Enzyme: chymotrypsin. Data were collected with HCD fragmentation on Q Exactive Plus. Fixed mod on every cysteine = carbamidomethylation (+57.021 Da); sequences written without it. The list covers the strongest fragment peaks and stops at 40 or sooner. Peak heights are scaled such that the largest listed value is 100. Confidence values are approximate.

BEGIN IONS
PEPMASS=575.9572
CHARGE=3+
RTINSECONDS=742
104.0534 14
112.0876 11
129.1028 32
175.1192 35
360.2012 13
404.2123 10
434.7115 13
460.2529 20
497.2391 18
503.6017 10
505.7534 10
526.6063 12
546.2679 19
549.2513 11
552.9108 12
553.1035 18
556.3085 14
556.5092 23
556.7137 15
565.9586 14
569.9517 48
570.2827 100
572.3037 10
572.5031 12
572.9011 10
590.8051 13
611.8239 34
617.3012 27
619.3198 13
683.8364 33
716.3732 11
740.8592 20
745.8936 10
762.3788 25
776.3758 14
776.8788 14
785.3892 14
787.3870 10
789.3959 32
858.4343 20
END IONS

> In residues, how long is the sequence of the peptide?
The peptide is 16 residues long.

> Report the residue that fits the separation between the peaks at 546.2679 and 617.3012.
The two peaks differ by 71.0333; this matches alanine (A), residue mass 71.0371.

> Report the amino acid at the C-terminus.
R, that is, arginine.

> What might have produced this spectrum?
MSERHARAAVAGENAR (confidence 99%)

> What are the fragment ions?
570.2827: precursor-NH3+++, 569.9517: precursor-H2O+++, 175.1192: y1, 611.8239: y12++, 683.8364: b13++, 789.3959: y15-NH3++, 617.3012: y6, 740.8592: b14++, 858.4343: y9, 460.2529: y13+++, 546.2679: y5, 497.2391: b9-NH3++, 776.8788: b15++ isotope, 104.0534: imm(M), 776.3758: b15++, 619.3198: b12++, 360.2012: y3, 590.8051: b11++, 434.7115: b7++, 716.3732: y7, 112.0876: imm(R-NH3), 745.8936: y14-NH3++, 505.7534: b9++